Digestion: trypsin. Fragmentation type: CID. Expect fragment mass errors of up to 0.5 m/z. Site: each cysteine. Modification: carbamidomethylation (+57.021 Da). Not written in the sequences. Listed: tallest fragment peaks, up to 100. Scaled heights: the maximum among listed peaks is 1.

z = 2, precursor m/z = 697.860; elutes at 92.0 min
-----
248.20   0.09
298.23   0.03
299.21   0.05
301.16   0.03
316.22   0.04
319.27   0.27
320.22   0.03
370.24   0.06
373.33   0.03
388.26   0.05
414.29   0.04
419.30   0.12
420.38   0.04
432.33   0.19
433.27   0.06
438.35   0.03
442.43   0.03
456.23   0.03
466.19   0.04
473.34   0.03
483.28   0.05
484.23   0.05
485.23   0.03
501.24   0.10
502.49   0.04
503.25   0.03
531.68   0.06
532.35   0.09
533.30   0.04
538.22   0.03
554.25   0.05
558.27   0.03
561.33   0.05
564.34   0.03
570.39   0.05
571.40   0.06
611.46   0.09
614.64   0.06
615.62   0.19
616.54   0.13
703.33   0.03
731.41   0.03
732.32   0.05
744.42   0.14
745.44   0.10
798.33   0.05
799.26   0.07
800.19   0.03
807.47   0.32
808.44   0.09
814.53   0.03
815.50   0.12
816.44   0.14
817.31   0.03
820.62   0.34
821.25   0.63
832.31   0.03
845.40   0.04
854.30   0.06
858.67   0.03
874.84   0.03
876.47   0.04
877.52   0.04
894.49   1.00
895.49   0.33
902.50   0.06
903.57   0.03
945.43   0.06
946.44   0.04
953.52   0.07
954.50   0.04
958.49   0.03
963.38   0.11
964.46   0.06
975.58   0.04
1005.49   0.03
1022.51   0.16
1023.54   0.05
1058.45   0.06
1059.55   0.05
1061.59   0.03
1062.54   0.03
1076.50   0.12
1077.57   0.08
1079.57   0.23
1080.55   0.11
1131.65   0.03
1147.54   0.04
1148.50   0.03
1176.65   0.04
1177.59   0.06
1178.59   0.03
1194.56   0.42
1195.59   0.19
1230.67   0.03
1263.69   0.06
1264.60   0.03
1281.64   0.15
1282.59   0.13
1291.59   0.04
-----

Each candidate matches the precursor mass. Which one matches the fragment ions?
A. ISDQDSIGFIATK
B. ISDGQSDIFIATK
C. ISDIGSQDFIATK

Select B (ISDGQSDIFIATK).

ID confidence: 99%
What each peak is:
894.49  y8
1194.56  y11
895.49  y8 iso1
807.47  y7
319.27  y3
1079.57  y10
432.33  y4
1195.59  y11 iso1
1022.51  y9
1281.64  y12
816.44  b8
1282.59  y12 iso1
1076.50  b10
1080.55  y10 iso1
963.38  b9
501.24  b5
248.20  y2
808.44  y7 iso1
1077.57  b10 iso1
799.26  b8-17
1263.69  y12-18
945.43  b9-18
964.46  b9 iso1
1058.45  b10-18
1177.59  y11-17
433.27  y4 iso1
484.23  b5-17
561.33  y5-18
483.28  b5-18
798.33  b8-18
1023.54  y9 iso1
1147.54  b11
876.47  y8-18
414.29  y4-18
316.22  b3
1176.65  y11-18
1062.54  y10-17
301.16  y3-18
1005.49  y9-17
817.31  b8 iso1
1061.59  y10-18
1230.67  b12-18
800.19  b8-17 iso1
1148.50  b11 iso1
703.33  b7
1178.59  y11-17 iso1
298.23  b3-18